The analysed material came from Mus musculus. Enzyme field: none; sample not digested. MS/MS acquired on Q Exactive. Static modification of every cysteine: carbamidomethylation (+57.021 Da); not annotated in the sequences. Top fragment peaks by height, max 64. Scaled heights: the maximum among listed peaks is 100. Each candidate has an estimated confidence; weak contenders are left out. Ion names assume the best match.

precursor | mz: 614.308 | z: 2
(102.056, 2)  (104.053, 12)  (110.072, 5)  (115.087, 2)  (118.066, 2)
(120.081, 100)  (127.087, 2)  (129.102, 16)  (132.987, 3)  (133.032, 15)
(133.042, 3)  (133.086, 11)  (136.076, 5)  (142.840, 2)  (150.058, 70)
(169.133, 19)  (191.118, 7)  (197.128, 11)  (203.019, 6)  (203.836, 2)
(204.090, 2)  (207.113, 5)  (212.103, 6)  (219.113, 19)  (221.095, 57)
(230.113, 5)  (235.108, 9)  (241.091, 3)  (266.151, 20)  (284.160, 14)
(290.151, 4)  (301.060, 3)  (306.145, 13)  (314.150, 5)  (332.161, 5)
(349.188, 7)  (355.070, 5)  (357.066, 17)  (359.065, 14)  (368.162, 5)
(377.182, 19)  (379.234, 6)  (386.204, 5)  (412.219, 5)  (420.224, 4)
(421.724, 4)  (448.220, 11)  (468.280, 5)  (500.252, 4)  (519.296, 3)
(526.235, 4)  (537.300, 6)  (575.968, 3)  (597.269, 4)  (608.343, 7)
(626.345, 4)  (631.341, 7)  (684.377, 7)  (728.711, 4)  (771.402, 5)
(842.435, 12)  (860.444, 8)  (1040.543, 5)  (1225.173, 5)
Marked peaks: 150.058 = y_1 +M, 221.095 = y_2 +A, 368.162 = y_3 +F, 526.235 = y_5 +SA, 597.269 = y_6 +A, 235.108 = b_2 +FS, 332.161 = b_3 +P, 631.341 = b_6 +VSI, 860.444 = b_9 +ASA, 314.150 = b_3-H2O, 500.252 = b_5-H2O, 684.377 = b_7-H2O, 771.402 = b_8-H2O, 842.435 = b_9-H2O, 207.113 = a_2, 169.133 = internal PV-CO, 191.118 = internal AF-CO, 197.128 = internal PV, 212.103 = internal ASA-H2O, 219.113 = internal AF, 230.113 = internal ASA, 266.151 = internal SPV-H2O, 284.160 = internal SPV, 290.151 = internal AFA, 306.145 = internal SAF, 377.182 = internal ASAF, 468.280 = internal PVSIA, 104.053 = imm. M, 120.081 = imm. F
Candidate peptides:
#1 FSPVSIASAFAM, secure
Modifications: none; Molecular formula: C57H86N12O16S; Cleavages seen: 7 of 11; From protein: Alpha-1-antiproteinase (SERPINA1, P34955); Order taken from the database: F1-S2, V4-I6, S8-A9